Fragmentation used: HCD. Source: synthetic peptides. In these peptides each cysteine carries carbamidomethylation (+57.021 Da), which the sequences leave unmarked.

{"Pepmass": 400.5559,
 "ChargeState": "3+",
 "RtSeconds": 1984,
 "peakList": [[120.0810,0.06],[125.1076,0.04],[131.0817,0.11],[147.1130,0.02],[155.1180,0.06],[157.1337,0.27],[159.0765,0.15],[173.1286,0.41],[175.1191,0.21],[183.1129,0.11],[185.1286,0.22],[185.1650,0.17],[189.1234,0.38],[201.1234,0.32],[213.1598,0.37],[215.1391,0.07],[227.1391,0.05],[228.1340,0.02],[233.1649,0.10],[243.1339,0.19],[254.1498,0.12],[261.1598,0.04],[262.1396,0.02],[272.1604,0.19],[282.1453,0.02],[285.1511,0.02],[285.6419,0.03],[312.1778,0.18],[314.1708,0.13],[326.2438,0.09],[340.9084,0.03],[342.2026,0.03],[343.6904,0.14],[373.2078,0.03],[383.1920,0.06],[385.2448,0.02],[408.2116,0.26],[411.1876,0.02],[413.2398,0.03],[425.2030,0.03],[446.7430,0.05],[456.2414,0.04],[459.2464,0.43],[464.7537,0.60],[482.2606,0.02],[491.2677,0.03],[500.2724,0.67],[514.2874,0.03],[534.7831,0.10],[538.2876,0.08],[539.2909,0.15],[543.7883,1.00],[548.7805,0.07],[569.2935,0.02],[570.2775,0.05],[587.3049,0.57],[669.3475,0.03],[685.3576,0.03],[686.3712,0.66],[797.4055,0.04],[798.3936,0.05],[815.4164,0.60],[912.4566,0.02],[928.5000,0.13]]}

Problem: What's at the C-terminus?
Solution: That is arginine (R).

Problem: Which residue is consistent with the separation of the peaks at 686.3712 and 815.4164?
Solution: Observed 129.0452, residue mass 129.0426, matched to glutamate (E).

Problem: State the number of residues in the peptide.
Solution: 10 residues.

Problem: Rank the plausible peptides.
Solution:
  LSALEVQFHR (confidence 99%)

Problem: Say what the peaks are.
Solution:
y1 +R: 175.1191
y2 +H: 312.1778
y3 +F: 459.2464
y4 +Q: 587.3049
y5 +V: 686.3712
y5^2: 343.6904
y6 +E: 815.4164
y6^2: 408.2116
y7 +L: 928.5000
y7^2: 464.7537
y8^2 +A: 500.2724
y9^2 +S: 543.7883
b2 +LS: 201.1234
b3 +A: 272.1604
b4 +L: 385.2448
b5 +E: 514.2874
y4-H2O: 569.2935
y4-NH3: 570.2775
y4-NH3^2: 285.6419
y5-NH3: 669.3475
y6-H2O: 797.4055
y6-NH3: 798.3936
y7-NH3^2: 456.2414
y8-H2O^2: 491.2677
y9-H2O^2: 534.7831
b2-H2O: 183.1129
b3-H2O: 254.1498
a2: 173.1286
internal-SA-CO: 131.0817
internal-AL-CO: 157.1337
internal-SA: 159.0765
internal-AL: 185.1286
internal-LE-CO: 215.1391
internal-VQ: 228.1340
internal-LE: 243.1339
internal-ALE: 314.1708
internal-LEV: 342.2026
internal-ALEV: 413.2398
imm. F: 120.0810

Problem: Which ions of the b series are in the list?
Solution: b2, b3, b4 and b5.

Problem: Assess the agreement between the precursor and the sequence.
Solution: The computed m/z is 400.5559; the error is therefore 0.0 ppm.

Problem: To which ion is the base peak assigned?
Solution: m/z 543.7883 = y9^2; the last 9 residues (SALEVQFHR), charge 2+.